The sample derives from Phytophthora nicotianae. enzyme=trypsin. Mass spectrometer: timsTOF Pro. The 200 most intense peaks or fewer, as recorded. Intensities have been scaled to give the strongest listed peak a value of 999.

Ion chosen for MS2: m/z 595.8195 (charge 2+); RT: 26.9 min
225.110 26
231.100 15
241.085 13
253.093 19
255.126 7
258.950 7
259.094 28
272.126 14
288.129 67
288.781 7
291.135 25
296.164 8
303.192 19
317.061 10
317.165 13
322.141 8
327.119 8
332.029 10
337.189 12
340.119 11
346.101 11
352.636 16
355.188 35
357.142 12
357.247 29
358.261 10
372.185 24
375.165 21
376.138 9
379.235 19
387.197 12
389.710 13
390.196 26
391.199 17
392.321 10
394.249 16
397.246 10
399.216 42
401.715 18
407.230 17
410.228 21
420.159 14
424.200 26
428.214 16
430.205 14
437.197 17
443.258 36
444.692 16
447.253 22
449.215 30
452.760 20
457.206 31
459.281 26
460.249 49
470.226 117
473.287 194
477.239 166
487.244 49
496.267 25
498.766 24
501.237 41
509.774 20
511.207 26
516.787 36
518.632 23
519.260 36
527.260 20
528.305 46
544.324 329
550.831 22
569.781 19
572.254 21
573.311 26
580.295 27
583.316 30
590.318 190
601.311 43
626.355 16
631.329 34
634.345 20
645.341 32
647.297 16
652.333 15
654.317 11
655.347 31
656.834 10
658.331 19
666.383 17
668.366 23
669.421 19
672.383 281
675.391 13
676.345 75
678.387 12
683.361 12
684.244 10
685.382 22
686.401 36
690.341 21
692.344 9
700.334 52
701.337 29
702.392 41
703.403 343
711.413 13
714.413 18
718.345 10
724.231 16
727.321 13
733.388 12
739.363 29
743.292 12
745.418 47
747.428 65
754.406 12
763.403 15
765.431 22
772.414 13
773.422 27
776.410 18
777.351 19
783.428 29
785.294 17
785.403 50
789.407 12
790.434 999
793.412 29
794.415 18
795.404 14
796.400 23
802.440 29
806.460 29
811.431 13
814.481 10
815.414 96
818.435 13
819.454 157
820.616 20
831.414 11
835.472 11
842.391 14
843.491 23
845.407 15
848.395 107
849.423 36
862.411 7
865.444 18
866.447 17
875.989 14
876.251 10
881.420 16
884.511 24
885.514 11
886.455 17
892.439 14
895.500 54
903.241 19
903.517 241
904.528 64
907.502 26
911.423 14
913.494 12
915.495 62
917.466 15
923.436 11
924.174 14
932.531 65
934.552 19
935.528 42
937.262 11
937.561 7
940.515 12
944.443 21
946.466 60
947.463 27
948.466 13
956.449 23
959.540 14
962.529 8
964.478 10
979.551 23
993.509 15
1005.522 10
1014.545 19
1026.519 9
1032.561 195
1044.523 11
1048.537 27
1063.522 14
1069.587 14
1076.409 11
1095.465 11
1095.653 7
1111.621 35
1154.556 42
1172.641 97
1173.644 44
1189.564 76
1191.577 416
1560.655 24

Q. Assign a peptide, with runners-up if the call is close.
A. SAELSLLSGN[+0.9840]AK
Probability correct: 95%
Alternative assignments: nothing close

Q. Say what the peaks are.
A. 390.196 (y4) | 477.239 (y5) | 590.318 (y6) | 703.403 (y7) | 790.434 (y8) | 903.517 (y9) | 1032.561 (y10) | 516.787 (y10 2+) | 714.413 (b7) | 1044.523 (b11) | 685.382 (y7-H2O) | 772.414 (y8-H2O) | 443.258 (y9-H2O 2+) | 1014.545 (y10-H2O) | 470.226 (b5-H2O) | 583.316 (b6-H2O) | 783.428 (b8-H2O) | 956.449 (b10-NH3) | 1026.519 (b11-H2O) | 904.528 (y9 iso1)

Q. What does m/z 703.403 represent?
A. m/z 703.403 is assigned as y7, that is, the last 7 residues (LLSGNAK), charge 1+.

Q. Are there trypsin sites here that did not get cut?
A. Missed cleavages: none.

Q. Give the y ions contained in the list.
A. y4, y5, y6, y7, y8, y9 and y10.

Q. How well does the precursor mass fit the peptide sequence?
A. Referenced to the computed m/z of 595.8168, the error is +4.5 ppm.